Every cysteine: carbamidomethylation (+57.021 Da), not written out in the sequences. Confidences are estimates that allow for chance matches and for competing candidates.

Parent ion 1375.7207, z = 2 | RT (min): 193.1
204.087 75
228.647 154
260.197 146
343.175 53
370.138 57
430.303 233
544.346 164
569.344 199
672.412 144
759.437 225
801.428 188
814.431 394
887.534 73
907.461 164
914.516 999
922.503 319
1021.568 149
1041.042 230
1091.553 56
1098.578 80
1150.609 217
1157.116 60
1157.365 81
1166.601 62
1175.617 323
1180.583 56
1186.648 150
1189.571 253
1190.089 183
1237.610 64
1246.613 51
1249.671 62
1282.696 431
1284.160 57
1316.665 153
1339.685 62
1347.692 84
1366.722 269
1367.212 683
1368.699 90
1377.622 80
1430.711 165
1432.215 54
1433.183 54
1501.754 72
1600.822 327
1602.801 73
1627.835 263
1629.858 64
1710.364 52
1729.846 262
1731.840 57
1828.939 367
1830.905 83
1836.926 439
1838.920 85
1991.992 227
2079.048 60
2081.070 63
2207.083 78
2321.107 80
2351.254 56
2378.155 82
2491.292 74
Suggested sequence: ADRIITMLPSSMNAVEVYSGANGILK [very high, 99%]
PTMs: none | Chemical formula: C119H200N32O38S2 | Calculated mass: 2749.4143 Da | Error: +4.6 ppm | Bond coverage: 19 of 25 | Source protein: 3-hydroxyisobutyrate dehydrogenase, mitochondrial (Hibadh, Q99L13) | Location: 95-120 | Organism: Mus musculus | Neutral mass: 2749.427 Da | Order taken from the database: A1-D2, P9-S10, S11-M12, G20-A21, L25-K26
Annotated peaks: 260.197 y2; 343.175 b3; 430.303 y4; 544.346 y5; 569.344 b5; 672.412 y7; 759.437 y8; 801.428 b7; 914.516 b8; 922.503 y9; 1021.568 y10; 1041.042 y20++; 1091.553 y21++; 1098.578 b10; 1150.609 y11; 1180.583 b23-H2O++; 1189.571 b23++; 1237.610 b24-NH3++; 1249.671 y12; 1282.696 y24++; 1316.665 b12; 1366.722 precursor-H2O++; 1367.212 precursor-NH3++; 1430.711 b13; 1501.754 b14; 1600.822 b15; 1729.846 b16; 1828.939 b17; 1836.926 y18; 1991.992 b18; 2079.048 b19; 2081.070 y20; 2207.083 b21; 2321.107 b22; 2378.155 b23

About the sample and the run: Organism: Mus musculus. Experimental condition: material: primary hepatocytes; genotype: liver-specific Cluh knockout. Protein cleavage by trypsin. Instrument used: Q Exactive. Fragmentation used: HCD.